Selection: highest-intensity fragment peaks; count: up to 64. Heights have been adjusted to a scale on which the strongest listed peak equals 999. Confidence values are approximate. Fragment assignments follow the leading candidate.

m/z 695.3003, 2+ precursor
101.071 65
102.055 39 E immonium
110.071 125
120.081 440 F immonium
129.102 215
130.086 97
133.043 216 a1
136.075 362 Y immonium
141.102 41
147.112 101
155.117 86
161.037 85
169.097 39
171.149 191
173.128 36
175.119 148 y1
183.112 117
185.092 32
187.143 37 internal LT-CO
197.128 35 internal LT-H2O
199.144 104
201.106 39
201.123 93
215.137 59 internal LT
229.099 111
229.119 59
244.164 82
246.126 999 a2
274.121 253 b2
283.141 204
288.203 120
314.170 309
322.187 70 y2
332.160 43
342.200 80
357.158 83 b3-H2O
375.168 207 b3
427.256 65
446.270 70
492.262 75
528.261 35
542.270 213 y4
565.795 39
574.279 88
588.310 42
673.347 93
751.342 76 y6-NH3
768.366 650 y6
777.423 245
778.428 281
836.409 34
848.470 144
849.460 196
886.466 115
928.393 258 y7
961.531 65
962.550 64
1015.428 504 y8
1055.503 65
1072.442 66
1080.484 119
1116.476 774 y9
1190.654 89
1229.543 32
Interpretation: C(cam)LTSC(cam)PEGYFR (confidence 99%)
Modifications: carbamidomethylation on C1 and carbamidomethylation on C5
Monoisotopic mass: 1388.5853 Da
Precursor mass error: +0.5 ppm
Bonds covered: 7 of 10
Precursor neutral mass: 1388.586 Da
Residues whose order the peaks leave open: C1-L2, P6-E7, G8-Y9

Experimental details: Sample: Mytilus edulis. Sample details: material: digestive gland mitochondria; extract: phosphoprotein enrichment; treatment: normoxic control. The digest was prepared with trypsin. The spectra were recorded on Q Exactive.